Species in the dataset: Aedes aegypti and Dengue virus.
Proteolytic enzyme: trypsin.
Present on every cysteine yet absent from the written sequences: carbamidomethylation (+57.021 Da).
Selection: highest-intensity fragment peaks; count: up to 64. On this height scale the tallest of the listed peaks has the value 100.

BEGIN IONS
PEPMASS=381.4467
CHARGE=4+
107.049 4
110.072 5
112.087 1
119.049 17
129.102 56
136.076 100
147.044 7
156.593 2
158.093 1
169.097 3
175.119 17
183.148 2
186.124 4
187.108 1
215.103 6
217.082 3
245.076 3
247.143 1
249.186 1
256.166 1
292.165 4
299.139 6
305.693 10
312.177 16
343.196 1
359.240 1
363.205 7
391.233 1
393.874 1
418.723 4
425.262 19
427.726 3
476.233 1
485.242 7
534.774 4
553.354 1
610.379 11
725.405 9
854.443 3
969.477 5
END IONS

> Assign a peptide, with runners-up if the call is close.
  YYKVDEN(deam)GKIHR 0.99

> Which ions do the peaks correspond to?
H immonium = 110.072, R-NH3 immonium = 112.087, Y immonium = 136.076, y2²⁺ = 156.593, y1-NH3 = 158.093, y1 = 175.119, internal GK = 186.124, internal VD-CO = 187.108, internal VD = 215.103, internal DE-CO = 217.082, internal DE = 245.076, internal YK = 292.165, a2 = 299.139, y5²⁺ = 305.693, y2 = 312.177, internal KVD = 343.196, y6²⁺ = 363.205, internal YKV = 391.233, y7-H2O²⁺ = 418.723, y3 = 425.262, y7²⁺ = 427.726, y8-H2O²⁺ = 476.233, y8²⁺ = 485.242, y9²⁺ = 534.774, y4 = 553.354, y5 = 610.379, y6 = 725.405, y7 = 854.443, y8 = 969.477

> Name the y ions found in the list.
y1, y2, y3, y4, y5, y6, y7, y8 and y9.

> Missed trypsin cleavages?
Cleavage did not occur after K3 and K9; the total is 2.